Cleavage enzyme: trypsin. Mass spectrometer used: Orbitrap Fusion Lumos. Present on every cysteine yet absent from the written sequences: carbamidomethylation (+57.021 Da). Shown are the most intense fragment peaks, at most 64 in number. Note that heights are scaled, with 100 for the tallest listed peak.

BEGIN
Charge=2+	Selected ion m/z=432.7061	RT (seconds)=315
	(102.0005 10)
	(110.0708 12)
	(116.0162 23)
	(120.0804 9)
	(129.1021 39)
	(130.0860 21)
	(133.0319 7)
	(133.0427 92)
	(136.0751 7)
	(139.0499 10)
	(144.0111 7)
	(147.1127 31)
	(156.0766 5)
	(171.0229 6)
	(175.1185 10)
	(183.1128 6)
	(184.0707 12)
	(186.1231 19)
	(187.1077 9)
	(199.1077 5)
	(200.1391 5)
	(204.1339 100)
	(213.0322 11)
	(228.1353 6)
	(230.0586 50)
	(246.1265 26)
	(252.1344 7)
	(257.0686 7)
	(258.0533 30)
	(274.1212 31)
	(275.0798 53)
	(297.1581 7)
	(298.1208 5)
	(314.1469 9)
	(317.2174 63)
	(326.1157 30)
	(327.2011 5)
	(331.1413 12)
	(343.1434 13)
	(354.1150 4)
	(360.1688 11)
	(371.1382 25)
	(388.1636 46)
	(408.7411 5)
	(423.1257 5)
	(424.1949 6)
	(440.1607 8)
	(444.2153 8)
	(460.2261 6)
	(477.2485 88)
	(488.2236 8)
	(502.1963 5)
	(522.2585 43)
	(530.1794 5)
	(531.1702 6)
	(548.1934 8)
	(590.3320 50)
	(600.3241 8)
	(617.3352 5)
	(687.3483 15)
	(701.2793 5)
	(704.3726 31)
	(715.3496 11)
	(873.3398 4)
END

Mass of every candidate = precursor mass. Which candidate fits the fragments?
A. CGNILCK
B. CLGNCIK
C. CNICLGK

Option C.

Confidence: confident
What each peak is: 129.1021: y1-H2O | 130.0860: y1-NH3 | 133.0427: a1 | 147.1127: y1 | 186.1231: y2-H2O | 187.1077: y2-NH3 | 200.1391: internal-NI-CO | 204.1339: y2 | 228.1353: internal-NI | 246.1265: internal-IC-CO | 257.0686: b2-H2O | 258.0533: b2-NH3 | 274.1212: internal-IC | 275.0798: b2 | 317.2174: y3 | 331.1413: internal-CLG | 360.1688: a3 | 371.1382: b3-NH3 | 388.1636: b3 | 424.1949: prec-NH3^2+ | 460.2261: y4-NH3 | 477.2485: y4 | 530.1794: b4-H2O | 531.1702: b4-NH3 | 548.1934: b4 | 590.3320: y5 | 687.3483: y6-NH3 | 701.2793: b6-NH3 | 704.3726: y6